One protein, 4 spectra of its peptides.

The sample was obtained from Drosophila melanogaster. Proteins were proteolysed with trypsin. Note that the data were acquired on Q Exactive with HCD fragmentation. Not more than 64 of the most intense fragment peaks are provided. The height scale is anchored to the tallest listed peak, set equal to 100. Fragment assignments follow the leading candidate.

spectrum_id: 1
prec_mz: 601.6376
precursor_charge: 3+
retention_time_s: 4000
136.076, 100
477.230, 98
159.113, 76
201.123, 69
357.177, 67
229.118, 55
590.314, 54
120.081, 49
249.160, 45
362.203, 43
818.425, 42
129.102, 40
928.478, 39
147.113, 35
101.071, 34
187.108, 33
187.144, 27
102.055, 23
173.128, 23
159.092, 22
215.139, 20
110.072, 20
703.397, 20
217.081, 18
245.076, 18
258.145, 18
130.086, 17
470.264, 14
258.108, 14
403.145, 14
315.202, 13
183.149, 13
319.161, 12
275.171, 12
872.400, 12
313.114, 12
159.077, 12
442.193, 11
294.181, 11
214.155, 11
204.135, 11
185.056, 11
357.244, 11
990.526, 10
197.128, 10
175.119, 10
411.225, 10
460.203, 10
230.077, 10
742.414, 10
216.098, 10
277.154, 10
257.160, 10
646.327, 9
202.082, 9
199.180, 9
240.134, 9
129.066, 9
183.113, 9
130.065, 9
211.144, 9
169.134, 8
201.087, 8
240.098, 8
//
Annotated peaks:
  147.11 y1
  275.17 y2
  362.20 y3
  477.23 y4
  590.31 y5
  703.40 y6
  818.43 y7
  229.12 b2
  357.18 b3
  470.26 b4
  872.40 b8
  129.10 y1-H2O
  130.09 y1-NH3
  257.16 y2-H2O
  258.15 y2-NH3
  460.20 y4-NH3
  201.12 a2
  403.15 int SAED
  101.07 immonium Q
  102.06 immonium E
Hits: {"VEQISAEDIDLIN[Deamidated]SQK": "confident, 99%"}

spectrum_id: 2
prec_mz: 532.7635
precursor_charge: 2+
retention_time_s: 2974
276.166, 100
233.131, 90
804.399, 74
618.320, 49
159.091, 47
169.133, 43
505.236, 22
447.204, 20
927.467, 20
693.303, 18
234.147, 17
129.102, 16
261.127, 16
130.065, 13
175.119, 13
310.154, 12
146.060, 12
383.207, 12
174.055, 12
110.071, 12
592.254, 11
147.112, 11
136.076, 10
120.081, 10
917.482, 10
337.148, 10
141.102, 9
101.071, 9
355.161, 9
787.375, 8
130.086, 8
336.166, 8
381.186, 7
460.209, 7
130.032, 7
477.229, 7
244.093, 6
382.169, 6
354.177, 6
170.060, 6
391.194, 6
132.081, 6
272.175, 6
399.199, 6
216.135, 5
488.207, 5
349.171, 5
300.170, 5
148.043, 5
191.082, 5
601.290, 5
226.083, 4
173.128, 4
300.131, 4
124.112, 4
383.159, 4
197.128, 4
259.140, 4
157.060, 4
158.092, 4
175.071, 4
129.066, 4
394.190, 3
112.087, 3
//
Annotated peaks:
  175.12 y1
  276.17 y2
  391.19 y3
  505.24 y4
  618.32 y5
  804.40 y6
  917.48 y7
  261.13 b2
  447.20 b3
  158.09 y1-NH3
  259.14 y2-NH3
  488.21 y4-NH3
  601.29 y5-NH3
  787.38 y6-NH3
  394.19 y6-NH3++
  197.13 b2-CH4SO
  383.21 b3-CH4SO
  233.13 a2
  272.18 int LW-CO
  300.17 int LW
  112.09 immonium R-NH3
  159.09 immonium W
Hits: {"M[Oxidation]LWLNDTR": "confident, 99%"}

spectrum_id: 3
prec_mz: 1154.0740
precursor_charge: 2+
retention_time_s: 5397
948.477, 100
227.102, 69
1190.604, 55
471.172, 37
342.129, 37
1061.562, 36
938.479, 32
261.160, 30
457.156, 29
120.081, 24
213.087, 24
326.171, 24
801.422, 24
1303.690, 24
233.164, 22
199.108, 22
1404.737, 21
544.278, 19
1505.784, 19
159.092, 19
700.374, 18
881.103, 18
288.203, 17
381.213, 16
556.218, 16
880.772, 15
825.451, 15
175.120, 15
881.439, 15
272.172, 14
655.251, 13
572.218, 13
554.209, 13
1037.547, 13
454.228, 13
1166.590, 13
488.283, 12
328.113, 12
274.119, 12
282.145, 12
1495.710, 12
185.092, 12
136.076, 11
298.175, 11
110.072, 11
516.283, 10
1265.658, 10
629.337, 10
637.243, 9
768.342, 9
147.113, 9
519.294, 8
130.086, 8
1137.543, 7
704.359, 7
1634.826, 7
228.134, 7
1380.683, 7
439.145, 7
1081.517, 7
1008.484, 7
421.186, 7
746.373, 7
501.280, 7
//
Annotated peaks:
  175.12 y1
  288.20 y2
  488.28 y4
  704.36 y6
  948.48 y8
  1061.56 y9
  1190.60 y10
  1303.69 y11
  1404.74 y12
  1505.78 y13
  1634.83 y14
  261.16 b2
  544.28 b5
  233.16 a2
  516.28 a5
  342.13 int PDE
  471.17 int PDEE
  572.22 int PDEET
  120.08 immonium F
Hits: {"LFAPDEETTIELPFSEAELR": "confident, 99%"}

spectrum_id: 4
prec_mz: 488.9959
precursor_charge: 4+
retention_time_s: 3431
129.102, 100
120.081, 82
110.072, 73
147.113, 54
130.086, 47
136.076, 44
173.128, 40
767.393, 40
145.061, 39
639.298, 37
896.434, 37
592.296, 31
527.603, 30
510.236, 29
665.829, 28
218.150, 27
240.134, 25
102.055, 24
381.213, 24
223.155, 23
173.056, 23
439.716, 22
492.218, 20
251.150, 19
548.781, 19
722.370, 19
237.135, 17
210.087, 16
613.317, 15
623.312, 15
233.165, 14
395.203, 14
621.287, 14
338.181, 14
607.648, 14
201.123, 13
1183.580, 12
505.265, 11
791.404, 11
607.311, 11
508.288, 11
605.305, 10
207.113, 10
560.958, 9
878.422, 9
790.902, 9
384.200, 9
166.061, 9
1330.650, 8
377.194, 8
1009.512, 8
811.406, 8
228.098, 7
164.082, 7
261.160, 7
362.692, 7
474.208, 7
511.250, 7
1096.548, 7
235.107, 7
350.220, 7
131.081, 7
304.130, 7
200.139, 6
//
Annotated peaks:
  147.11 y1
  218.15 y2
  381.21 y3
  639.30 y5
  767.39 y6
  384.20 y6++
  896.43 y7
  1009.51 y8
  505.27 y8++
  1096.55 y9
  548.78 y9++
  1183.58 y10
  592.30 y10++
  395.20 y10+++
  1330.65 y11
  665.83 y11++
  790.90 y13++
  527.60 y13+++
  613.32 y16+++
  173.06 b2
  510.24 b5
  623.31 b6
  129.10 y1-H2O
  130.09 y1-NH3
  200.14 y2-H2O
  201.12 y2-NH3
  621.29 y5-H2O
  878.42 y7-H2O
  439.72 y7-H2O++
  492.22 b5-H2O
  605.31 b6-H2O
  145.06 a2
  207.11 int FS-CO
  223.16 int HI-CO
  233.17 int IF-CO
  235.11 int FS
  237.14 int VH
  251.15 int HI
  261.16 int IF
  338.18 int TVH
  350.22 int VHI
  102.06 immonium E
  110.07 immonium H
  120.08 immonium F
  136.08 immonium Y
  791.40 y13++ 13C
Hits: {"N[Deamidated]GTVHIFSSIEKEEYAK": "probable, 95%"}

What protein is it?
FACT complex subunit Ssrp1 (Ssrp, Q05344).

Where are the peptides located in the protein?
VEQISAEDIDLINSQK (40-55), LFAPDEETTIELPFSEAELR (276-295), NGTVHIFSSIEKEEYAK (397-413), MLWLNDTR (563-570).

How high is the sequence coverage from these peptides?
Coverage: 61 of 723 residues, 8%.